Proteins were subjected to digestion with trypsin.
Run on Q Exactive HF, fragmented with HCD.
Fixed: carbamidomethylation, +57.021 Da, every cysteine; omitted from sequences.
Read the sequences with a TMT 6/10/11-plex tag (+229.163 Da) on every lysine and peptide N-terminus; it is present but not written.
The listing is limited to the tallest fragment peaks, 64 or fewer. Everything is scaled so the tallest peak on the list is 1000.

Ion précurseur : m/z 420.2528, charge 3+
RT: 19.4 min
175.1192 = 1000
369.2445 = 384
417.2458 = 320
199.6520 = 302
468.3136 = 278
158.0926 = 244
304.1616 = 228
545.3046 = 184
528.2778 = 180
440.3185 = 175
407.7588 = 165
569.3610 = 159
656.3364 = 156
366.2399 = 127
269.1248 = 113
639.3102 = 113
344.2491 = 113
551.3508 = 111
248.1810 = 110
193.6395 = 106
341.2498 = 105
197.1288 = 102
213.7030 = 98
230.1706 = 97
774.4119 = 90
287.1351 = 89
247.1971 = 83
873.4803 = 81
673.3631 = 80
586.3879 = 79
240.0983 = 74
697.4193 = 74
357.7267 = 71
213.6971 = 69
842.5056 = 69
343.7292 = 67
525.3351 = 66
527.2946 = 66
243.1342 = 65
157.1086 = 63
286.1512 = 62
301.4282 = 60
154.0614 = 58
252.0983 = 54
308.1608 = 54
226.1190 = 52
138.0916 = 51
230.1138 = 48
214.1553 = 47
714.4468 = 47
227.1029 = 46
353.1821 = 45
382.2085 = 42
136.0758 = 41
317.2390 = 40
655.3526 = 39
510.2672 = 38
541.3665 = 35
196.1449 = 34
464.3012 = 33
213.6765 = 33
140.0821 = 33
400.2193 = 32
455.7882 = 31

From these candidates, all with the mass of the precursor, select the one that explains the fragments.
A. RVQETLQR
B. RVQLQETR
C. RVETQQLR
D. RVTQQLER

Candidate D.

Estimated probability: 0.99
Interpreted peaks: y1 175.1192; y3 417.2458; b2-NH3 468.3136; y1-NH3 158.0926; y2 304.1616; y4 545.3046; y4-NH3 528.2778; b3-NH3 569.3610; y5-NH3 656.3364; b1++ 193.6395; intact tag 230.1706; y6 774.4119; y2-NH3 287.1351; y7 873.4803; y5 673.3631; b3 586.3879; b4-NH3 697.4193; b4++ 357.7267; b5 842.5056; y4-H2O 527.2946; int. LE 243.1342; y1-H2O 157.1086; y2-H2O 286.1512; int. TQ 230.1138; b4 714.4468; y5-H2O 655.3526; y3-NH3 400.2193